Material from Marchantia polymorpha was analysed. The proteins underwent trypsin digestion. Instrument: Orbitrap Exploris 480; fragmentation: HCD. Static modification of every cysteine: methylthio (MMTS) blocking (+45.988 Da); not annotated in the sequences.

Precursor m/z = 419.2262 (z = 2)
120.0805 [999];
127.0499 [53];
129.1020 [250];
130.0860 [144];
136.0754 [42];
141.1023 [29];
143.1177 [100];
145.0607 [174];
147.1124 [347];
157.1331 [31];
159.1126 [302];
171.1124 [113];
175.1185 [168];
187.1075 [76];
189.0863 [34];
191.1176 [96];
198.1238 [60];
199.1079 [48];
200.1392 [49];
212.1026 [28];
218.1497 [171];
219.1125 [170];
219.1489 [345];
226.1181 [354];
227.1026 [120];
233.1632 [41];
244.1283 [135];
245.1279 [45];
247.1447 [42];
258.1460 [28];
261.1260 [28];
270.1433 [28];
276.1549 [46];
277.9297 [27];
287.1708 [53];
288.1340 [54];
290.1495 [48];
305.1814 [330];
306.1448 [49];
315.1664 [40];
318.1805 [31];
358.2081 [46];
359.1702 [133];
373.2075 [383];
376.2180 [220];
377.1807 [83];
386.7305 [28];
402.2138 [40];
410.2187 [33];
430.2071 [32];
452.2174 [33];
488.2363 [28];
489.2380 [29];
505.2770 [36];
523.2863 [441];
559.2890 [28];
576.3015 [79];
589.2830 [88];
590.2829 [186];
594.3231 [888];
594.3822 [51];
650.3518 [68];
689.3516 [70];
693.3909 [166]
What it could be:
* GSVAFASAK: 99%
Monoisotopic mass: 836.4392 Da; Cleavages seen: 7 of 8; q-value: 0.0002; From protein: Uncharacterized protein (AXG93_163s1270, A0A176VCA7); Species: Marchantia polymorpha; Measured neutral mass: 836.438 Da; Order taken from the database: G1-S2
Marked peaks:
147.1124: y1
218.1497: y2
305.1814: y3
376.2180: y4
523.2863: y5
594.3231: y6
693.3909: y7
145.0607: b2
244.1283: b3
315.1664: b4
129.1020: y1-H2O
130.0860: y1-NH3
200.1392: y2-H2O
287.1708: y3-H2O
358.2081: y4-H2O
505.2770: y5-H2O
127.0499: b2-H2O
226.1181: b3-H2O
410.2187: parent-H2O 2+
143.1177: int(VA-CO)
159.1126: int(SV-CO)
171.1124: int(VA)
187.1075: int(SV)
191.1176: int(AF-CO)
219.1125: int(AF)
258.1460: int(SVA)
288.1340: int(FAS-H2O)
290.1495: int(AFA)
306.1448: int(FAS)
318.1805: int(VAF)
377.1807: int(AFAS)
120.0805: F immonium